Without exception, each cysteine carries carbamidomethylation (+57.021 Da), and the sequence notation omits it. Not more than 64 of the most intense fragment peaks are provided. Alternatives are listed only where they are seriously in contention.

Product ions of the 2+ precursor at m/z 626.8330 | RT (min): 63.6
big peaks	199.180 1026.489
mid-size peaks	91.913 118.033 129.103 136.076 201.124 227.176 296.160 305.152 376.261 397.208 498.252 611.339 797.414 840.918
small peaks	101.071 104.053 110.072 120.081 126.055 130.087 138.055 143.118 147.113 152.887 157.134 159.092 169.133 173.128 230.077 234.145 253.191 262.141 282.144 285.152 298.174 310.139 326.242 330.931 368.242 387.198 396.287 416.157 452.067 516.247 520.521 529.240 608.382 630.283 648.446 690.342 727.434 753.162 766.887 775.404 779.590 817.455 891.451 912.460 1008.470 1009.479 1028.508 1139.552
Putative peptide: LLNN[Deamidated]WLTYSK
Confidence in the match: 85%
Other contenders: LLN[Deamidated]NWLTYSK (prob. 10%)
Localization is not certain.
Precursor error: +1.2 ppm
Share of listed intensity explained: 56%
Backbone bonds with an ion: 8 of 9
Species: Homo sapiens
Peak labels (top candidate): 129.103 -> y1-H2O, 130.087 -> y1-NH3, 136.076 -> imm Y, 147.113 -> y1, 159.092 -> imm W, 199.180 -> a2, 227.176 -> b2, 230.077 -> internal-NN[Deamidated], 234.145 -> y2, 397.208 -> y3, 416.157 -> internal-NN[Deamidated]W, 498.252 -> y4, 516.247 -> internal-N[Deamidated]WLT, 529.240 -> internal-LNN[Deamidated]W, 611.339 -> y5, 797.414 -> y6, 912.460 -> y7, 1008.470 -> y8-H2O, 1009.479 -> y8-NH3, 1026.489 -> y8

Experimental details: In terms of species, the sample is from Homo sapiens. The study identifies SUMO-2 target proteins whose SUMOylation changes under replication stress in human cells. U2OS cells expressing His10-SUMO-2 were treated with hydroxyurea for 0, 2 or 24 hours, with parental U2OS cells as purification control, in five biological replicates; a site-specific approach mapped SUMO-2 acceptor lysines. Digestion protease: trypsin. Fragmentation mode: HCD.